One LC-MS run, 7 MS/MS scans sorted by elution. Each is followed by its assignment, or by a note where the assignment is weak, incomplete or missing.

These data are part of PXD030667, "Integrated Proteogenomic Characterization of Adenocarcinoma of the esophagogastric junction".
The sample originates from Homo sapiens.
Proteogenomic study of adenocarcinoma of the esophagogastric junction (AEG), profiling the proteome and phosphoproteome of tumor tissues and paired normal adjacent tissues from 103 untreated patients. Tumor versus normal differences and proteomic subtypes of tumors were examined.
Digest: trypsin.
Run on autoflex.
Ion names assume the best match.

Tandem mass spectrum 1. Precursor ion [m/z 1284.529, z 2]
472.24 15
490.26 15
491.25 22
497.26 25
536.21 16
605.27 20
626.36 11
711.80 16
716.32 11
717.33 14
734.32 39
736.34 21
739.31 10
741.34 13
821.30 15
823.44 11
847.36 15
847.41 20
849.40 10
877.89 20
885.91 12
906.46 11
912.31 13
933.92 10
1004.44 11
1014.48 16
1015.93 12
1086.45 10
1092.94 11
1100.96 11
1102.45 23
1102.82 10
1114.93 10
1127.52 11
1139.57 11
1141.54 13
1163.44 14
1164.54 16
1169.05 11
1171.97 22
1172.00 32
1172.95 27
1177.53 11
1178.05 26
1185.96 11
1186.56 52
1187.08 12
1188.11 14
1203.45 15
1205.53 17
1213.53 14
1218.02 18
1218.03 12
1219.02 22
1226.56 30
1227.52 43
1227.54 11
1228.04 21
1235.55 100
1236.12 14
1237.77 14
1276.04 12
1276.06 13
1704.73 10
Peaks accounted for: 490.26 (y(4)); 605.27 (y(5) +D); 734.32 (y(6) +E); 847.41 (y(7) +I); 1171.97 (y(20) 2+); 497.26 (b(5)); 472.24 (y(4)-H2O); 716.32 (y(6)-H2O); 1163.44 (y(20)-NH3 2+); 823.44 (b(8)-H3PO4); 1004.44 (b(9)-H3PO4); 1235.55 (precursor-H3PO4 2+); 1276.04 (precursor-NH3 2+)
Candidate peptides:
* KPDGVKES(+79.97)T(+79.97)ESSNTTIEDEDVK (25%)
* KPDGVKES(+79.97)TES(+79.97)SNTTIEDEDVK (20%)
* KPDGVKES(+79.97)TESS(+79.97)NTTIEDEDVK (15%)
* KPDGVKESTES(+79.97)S(+79.97)NTTIEDEDVK (5%)

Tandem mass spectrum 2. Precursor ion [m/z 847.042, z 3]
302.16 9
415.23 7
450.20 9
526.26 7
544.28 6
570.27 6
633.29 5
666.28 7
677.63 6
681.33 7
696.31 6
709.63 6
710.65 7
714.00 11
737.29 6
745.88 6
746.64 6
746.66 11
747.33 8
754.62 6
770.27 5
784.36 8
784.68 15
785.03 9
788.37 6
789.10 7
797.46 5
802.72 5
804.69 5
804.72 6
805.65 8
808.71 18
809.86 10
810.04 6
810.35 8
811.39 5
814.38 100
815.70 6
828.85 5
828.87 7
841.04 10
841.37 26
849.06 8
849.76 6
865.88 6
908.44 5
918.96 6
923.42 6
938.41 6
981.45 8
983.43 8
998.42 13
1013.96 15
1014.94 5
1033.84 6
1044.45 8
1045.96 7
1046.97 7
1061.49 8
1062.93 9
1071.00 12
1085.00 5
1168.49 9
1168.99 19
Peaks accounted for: 450.20 (y(4)); 998.42 (y(17) 2+); 1062.93 (y(18) 2+ +E); 746.66 (y(19) 3+ +I); 784.36 (y(20) 3+ +I); 302.16 (b(3) +GMI); 415.23 (b(4) +I); 544.28 (b(5) +E); 681.33 (b(6) +H); 1168.49 (b(20) 2+); 1013.96 (y(18)-H3PO4 2+); 526.26 (b(5)-H2O); 696.31 (b(13)-H3PO4 2+); 814.38 (precursor-H3PO4 3+); 841.04 (precursor-H2O 3+); 841.37 (precursor-NH3 3+); 1168.99 (b(20) 2+ M+1)
Candidate peptides:
* GMIIEHEGDRPSS(+79.97)KTEIEMDGK (50%)
* GMIIEHEGDRPS(+79.97)SKTEIEMDGK (20%)
* GMIIEHEGDRPSSKT(+79.97)EIEMDGK (15%)

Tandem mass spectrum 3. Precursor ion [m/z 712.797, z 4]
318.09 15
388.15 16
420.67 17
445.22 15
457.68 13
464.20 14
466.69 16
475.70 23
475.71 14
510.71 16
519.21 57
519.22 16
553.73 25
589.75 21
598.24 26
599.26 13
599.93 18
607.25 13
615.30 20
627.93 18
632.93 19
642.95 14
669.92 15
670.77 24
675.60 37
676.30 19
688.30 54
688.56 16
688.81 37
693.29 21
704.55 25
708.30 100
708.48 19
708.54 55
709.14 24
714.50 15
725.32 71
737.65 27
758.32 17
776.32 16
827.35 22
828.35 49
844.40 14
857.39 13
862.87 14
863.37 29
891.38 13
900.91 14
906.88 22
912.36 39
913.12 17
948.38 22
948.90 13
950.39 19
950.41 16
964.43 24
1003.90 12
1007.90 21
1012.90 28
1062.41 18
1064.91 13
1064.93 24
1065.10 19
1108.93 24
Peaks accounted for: 725.32 (y(5)); 827.35 (y(12) 2+); 862.87 (y(13) 2+ +A); 1064.93 (y(17) 2+); 912.36 (y(23) 3+); 445.22 (b(4)); 950.39 (b(9)); 475.70 (b(9) 2+); 519.21 (b(10) 2+ +S); 598.24 (b(12) 2+ +SA); 948.38 (b(17) 2+); 1012.90 (b(18) 2+ +E); 675.60 (b(18) 3+); 1062.41 (b(19) 2+ +V); 857.39 (y(14)-H3PO4 2+); 900.91 (y(15)-H3PO4 2+); 615.30 (b(6)-H2O); 466.69 (b(9)-H2O 2+); 553.73 (b(11)-H2O 2+); 670.77 (b(13)-H2O 2+); 1003.90 (b(18)-H2O 2+); 688.30 (precursor-H3PO4 4+); 708.30 (precursor-H2O 4+); 708.54 (precursor-NH3 4+); 318.09 (int SDD); 688.56 (precursor-H3PO4 4+ M+1); 688.81 (precursor-H3PO4 4+ M+2); 863.37 (y(13) 2+ M+1)
Candidate peptides:
* IGHHSTSDDSSAYRS(+79.97)VDEVNYWDK (65%)
* IGHHSTSDDSS(+79.97)AYRSVDEVNYWDK (10%)
* IGHHSTSDDSSAY(+79.97)RSVDEVNYWDK (10%)

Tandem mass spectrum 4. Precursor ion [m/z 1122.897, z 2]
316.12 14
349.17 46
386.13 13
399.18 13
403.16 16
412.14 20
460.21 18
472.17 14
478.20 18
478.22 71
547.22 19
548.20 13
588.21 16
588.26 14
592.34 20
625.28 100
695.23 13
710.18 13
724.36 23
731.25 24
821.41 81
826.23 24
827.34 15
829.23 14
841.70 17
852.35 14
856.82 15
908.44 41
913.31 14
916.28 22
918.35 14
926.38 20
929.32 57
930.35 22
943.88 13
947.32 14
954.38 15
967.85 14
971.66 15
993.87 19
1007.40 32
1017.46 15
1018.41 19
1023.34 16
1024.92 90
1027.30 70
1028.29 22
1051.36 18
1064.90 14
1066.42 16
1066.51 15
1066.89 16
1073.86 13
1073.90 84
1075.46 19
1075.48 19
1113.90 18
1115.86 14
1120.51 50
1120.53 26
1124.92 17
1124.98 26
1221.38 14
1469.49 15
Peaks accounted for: 349.17 (y(3) +DSK); 478.22 (y(4) +E); 625.28 (y(5) +F); 724.36 (y(6) +V); 821.41 (y(7) +P); 908.44 (y(8) +S); 1120.51 (y(10) +PD); 403.16 (b(6)); 547.22 (b(8) +SG); 460.21 (y(4)-H2O); 913.31 (y(16)-NH3 2+); 1027.30 (b(12)-H3PO4); 1073.90 (precursor-H3PO4 2+); 1113.90 (precursor-H2O 2+)
Candidate peptides:
* GSGSGGSGS(+79.97)DS(+79.97)EPDSPVFEDSK (35%)
* GSGSGGS(+79.97)GSDS(+79.97)EPDSPVFEDSK (30%)
* GSGS(+79.97)GGSGSDS(+79.97)EPDSPVFEDSK (5%)
* GS(+79.97)GSGGSGSDS(+79.97)EPDSPVFEDSK (5%)

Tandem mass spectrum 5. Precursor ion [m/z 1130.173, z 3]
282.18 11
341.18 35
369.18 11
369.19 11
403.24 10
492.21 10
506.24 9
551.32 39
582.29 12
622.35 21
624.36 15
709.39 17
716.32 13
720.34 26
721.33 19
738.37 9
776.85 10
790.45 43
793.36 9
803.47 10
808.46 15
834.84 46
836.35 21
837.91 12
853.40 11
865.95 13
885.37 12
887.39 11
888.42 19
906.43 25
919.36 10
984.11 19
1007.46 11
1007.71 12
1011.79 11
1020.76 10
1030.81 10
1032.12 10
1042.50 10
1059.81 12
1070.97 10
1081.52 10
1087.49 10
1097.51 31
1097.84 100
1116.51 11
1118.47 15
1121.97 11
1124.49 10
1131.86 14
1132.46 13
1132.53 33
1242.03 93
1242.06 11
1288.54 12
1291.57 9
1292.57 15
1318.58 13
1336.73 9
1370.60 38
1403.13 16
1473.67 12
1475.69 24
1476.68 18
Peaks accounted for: 506.24 (y(4)); 834.84 (y(15) 2+); 1070.97 (y(20) 2+); 1242.03 (y(24) 2+); 1291.57 (y(25) 2+ +V); 1370.60 (y(27) 2+ +AS); 1475.69 (y(29) 2+ +PI); 720.34 (b(7)); 906.43 (b(9) +SV); 836.35 (y(7)-NH3); 341.18 (b(4)-H3PO4); 551.32 (b(6)-H3PO4); 622.35 (b(7)-H3PO4); 709.39 (b(8)-H3PO4); 808.46 (b(9)-H3PO4); 888.42 (b(9)-H2O); 1042.50 (b(11)-H2O); 1097.51 (precursor-H3PO4 3+); 1124.49 (precursor-NH3 3+); 1097.84 (precursor-H3PO4 3+ M+1)
Candidate peptides:
* T(+79.97)VGTPIASVPGSTNTGTVPGSEKDSDSMETEEK (45%)
* TVGT(+79.97)PIASVPGSTNTGTVPGSEKDSDSMETEEK (45%)

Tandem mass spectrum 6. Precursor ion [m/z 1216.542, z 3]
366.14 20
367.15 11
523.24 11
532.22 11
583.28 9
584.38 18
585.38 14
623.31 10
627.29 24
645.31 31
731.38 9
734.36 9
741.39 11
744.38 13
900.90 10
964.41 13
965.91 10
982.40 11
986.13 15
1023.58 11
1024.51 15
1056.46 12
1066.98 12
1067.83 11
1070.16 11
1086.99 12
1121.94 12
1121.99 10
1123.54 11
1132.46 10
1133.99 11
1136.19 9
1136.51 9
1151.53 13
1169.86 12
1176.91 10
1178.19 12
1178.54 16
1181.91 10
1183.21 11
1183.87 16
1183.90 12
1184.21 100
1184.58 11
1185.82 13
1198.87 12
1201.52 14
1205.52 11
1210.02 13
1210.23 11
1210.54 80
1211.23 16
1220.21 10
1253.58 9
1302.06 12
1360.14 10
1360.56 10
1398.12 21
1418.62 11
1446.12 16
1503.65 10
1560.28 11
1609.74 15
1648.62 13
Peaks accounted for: 584.38 (y(5)); 1210.02 (y(20) 2+); 1302.06 (y(22) 2+ +LA); 532.22 (b(5)); 645.31 (b(6) +L); 1201.52 (y(20)-NH3 2+); 627.29 (b(6)-H2O); 1132.46 (b(21)-NH3 2+); 1183.87 (precursor-H3PO4 3+); 1210.54 (precursor-H2O 3+)
Candidate peptides:
* EDVSTLIGDDLASC(+57.02)KDETDESS(+79.97)KEETEPQVLK (20%)
* EDVSTLIGDDLASC(+57.02)KDETDESSKEET(+79.97)EPQVLK (15%)
* EDVSTLIGDDLASC(+57.02)KDETDES(+79.97)SKEETEPQVLK (15%)
* EDVSTLIGDDLAS(+79.97)C(+57.02)KDETDESSKEETEPQVLK (5%)

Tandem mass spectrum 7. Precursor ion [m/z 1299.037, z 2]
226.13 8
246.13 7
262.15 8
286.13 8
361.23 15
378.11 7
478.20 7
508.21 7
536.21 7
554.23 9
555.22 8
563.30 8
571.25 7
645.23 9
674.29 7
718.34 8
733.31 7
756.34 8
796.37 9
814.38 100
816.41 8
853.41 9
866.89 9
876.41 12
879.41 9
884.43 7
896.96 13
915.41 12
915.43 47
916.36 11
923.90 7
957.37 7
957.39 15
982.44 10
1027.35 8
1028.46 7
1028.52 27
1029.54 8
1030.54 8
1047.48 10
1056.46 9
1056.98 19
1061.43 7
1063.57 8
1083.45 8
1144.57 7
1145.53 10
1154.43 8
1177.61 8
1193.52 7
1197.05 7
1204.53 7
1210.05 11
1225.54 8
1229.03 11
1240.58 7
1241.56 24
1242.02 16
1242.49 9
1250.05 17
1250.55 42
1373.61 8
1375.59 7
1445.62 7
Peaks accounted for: 262.15 (y(2) +SR); 814.38 (y(6)); 915.43 (y(7) +T); 1028.52 (y(8) +I); 923.90 (y(15) 2+); 1242.49 (y(21) 2+); 536.21 (b(4)); 1154.43 (b(10)); 796.37 (y(6)-H2O); 982.44 (y(18)-H3PO4 2+); 1193.52 (y(21)-H3PO4 2+); 957.39 (b(9)-H3PO4); 1056.46 (b(10)-H3PO4); 246.13 (a(2)); 1250.05 (precursor-H3PO4 2+); 1250.55 (precursor-H3PO4 2+ M+1)
Candidate peptides:
* LC(+57.02)DFGSAS(+79.97)HVADNDITPY(+79.97)LVSR (70%)
* LC(+57.02)DFGS(+79.97)ASHVADNDITPY(+79.97)LVSR (20%)